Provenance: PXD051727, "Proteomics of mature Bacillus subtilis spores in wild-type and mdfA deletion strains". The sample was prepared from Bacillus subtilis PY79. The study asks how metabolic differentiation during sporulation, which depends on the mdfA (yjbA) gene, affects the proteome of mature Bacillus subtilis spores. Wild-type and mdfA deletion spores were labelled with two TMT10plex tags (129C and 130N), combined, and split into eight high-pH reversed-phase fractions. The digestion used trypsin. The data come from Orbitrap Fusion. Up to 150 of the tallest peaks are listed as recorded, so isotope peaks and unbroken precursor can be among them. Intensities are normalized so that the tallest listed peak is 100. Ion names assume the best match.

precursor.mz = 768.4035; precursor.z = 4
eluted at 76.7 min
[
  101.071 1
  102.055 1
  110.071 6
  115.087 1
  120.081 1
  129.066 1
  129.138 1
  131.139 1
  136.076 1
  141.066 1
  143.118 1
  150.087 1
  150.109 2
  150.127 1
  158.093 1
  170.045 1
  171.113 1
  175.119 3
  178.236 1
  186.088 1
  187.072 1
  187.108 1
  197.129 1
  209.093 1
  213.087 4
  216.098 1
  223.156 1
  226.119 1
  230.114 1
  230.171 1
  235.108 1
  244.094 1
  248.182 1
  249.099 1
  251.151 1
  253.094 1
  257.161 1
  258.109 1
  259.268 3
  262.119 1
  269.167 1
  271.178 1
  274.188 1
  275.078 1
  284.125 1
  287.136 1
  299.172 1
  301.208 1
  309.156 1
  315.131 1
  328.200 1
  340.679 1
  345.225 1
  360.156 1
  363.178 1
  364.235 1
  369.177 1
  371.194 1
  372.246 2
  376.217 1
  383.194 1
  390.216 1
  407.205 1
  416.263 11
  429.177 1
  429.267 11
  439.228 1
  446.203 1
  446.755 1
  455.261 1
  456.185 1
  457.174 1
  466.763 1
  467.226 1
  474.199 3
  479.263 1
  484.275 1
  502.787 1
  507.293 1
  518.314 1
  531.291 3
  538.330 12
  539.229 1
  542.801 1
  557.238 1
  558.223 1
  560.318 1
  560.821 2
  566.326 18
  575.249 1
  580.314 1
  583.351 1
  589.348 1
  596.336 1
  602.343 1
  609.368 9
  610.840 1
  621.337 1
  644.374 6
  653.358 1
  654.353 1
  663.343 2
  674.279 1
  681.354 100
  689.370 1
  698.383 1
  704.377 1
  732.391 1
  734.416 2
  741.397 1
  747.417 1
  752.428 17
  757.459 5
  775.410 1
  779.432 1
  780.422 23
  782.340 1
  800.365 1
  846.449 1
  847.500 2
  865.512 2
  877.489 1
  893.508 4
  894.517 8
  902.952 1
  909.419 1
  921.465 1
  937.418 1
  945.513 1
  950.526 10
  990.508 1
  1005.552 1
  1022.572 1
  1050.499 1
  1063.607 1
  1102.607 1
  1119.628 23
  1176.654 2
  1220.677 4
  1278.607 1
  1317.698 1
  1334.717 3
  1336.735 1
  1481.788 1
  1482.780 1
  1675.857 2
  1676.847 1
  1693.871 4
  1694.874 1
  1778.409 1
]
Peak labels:
175.119,y1+ +R
274.188,y2+ +V
345.225,y3+ +A
416.263,y4+ +A
531.291,y5+ +D
644.374,y6+ +I
757.459,y7+ +I
894.517,y8+ +H
1022.572,y9+ +Q
1119.628,y10+ +P
560.318,y10++
1220.677,y11+ +T
610.840,y11++
1334.717,y12+ +N
1481.788,y13+ +F
741.397,y13++
1693.871,y15+ +PD
301.208,b1+ +[TMT6plex]-A
372.246,b2+ +A
429.267,b3+ +G
566.326,b4+ +H
681.354,b5+ +D
780.422,b6+ +V
893.508,b7+ +I
950.526,b8+ +G
1063.607,b9+ +L
560.821,b10++ +G
596.336,b11++ +A
689.370,b13++ +GE
158.093,y1-NH3+
257.161,y2-NH3+
328.200,y3-NH3+
877.489,y8-NH3+
1005.552,y9-NH3+
502.787,y9-H2O++
1317.698,y12-NH3+
732.391,y13-H2O++
1675.857,y15-H2O+
902.952,y16-H2O++
663.343,b5-H2O+
466.763,b8-H2O++
538.330,a4+
653.358,a5+
752.428,a6+
865.512,a7+
129.066,internal AG
143.118,internal IG-CO
171.113,internal IG
186.088,internal GAG
187.072,internal GE
213.087,internal PD
216.098,internal NT
223.156,internal HI-CO
226.119,internal PQ
251.151,internal HI
253.094,internal HD
258.109,internal AGE
262.119,internal FN
284.125,internal GEP
299.172,internal GLGA
315.131,internal GAGE
360.156,internal PDF
363.178,internal PQH
364.235,internal HII
371.194,internal IDAA
474.199,internal PDFN
479.263,internal HIID
575.249,internal PDFNT
589.348,internal PQHII
704.377,internal PQHIID
101.071,imm(Q)
102.055,imm(E)
110.071,imm(H)
120.081,imm(F)
230.171,whole tag
129.138,reporter
131.139,reporter
1482.780,y13+ isotope
1676.847,y15-H2O+ isotope
1694.874,y15+ isotope
Match: [TMT6plex]-AAGHDVIGLGAGEPDFNTPQHIIDAAVR - 0.99
Modifications: a TMT 6/10/11-plex tag on the N-terminus
Molecular formula: C132[13C]4H213N38[15N]O42
Error: +0.5 ppm
Source protein: Aspartate aminotransferase (aspB, P53001)
Protein's organism: Bacillus subtilis
Measured neutral mass: 3069.585 Da
Order taken from the database: G12-E13, P14-D15